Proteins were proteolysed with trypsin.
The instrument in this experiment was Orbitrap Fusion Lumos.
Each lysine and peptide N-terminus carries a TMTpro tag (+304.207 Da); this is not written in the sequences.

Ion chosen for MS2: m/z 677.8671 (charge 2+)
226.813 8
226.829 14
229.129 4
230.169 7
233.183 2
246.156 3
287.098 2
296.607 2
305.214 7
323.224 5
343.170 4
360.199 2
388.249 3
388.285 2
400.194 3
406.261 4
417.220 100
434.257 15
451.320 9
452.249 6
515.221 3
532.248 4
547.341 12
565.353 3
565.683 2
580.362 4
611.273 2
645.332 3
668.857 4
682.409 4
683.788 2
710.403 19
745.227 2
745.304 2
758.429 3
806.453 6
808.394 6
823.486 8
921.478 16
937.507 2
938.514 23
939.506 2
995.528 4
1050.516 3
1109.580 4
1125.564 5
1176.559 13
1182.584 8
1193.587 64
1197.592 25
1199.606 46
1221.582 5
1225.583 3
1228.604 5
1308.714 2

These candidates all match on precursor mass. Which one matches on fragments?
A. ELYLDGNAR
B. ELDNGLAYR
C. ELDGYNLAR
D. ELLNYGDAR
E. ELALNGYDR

Option: A; peptide: ELYLDGNAR. The matched b and y ions number 14 for A, 4 for B, 6 for C, 6 for D and 4 for E.

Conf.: 99%
Peak annotations:
229.129	y2-NH3
246.156	y2
287.098	internal DGN
305.214	whole tag
343.170	y3-NH3
360.199	y3
400.194	y4-NH3
406.261	a1
417.220	y4
434.257	b1
515.221	y5-NH3
532.248	y5
547.341	b2
645.332	y6
668.857	precursor-H2O(2+)
682.409	a3
710.403	b3
808.394	y7
823.486	b4
921.478	y8
938.514	b5
995.528	b6
1109.580	b7